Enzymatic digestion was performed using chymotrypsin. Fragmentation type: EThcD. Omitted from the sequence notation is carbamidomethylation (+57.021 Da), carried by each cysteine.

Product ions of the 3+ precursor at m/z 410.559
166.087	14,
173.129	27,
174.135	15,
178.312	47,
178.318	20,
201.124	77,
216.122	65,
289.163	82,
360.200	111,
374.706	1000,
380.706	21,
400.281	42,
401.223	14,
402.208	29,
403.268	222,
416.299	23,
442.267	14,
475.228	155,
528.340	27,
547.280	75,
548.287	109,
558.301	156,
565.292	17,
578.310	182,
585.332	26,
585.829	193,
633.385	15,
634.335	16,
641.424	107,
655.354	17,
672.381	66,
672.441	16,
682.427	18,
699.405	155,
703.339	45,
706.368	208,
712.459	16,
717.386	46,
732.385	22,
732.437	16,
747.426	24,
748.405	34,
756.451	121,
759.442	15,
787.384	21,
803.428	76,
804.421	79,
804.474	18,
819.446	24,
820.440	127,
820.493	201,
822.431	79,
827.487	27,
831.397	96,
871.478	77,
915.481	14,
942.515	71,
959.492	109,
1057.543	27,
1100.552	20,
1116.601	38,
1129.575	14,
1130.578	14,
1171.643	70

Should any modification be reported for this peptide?
The answer is no.

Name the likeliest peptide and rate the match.
RDADDLQKRL (prob. 0.99)

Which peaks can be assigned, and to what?
c9^2+ (558.30) | c4 (475.23) | z6 (756.45) | c3 (360.20) | c8 (959.49) | z5 (641.42) | c7 (831.40) | c2 (289.16) | z7 (871.48) | z8 (942.52) | c6 (703.34) | z3 (400.28) | z4 (528.34) | z9 (1057.54) | y3 (416.30) | c1 (174.14)

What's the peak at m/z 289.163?
m/z: 289.163 | Ion: c2 | Description: the first 2 residues (RD), charge 1+

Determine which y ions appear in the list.
y3.

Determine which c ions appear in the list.
c1, c2, c3, c4, c6, c7, c8 and c9.

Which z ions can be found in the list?
z3, z4, z5, z6, z7, z8 and z9.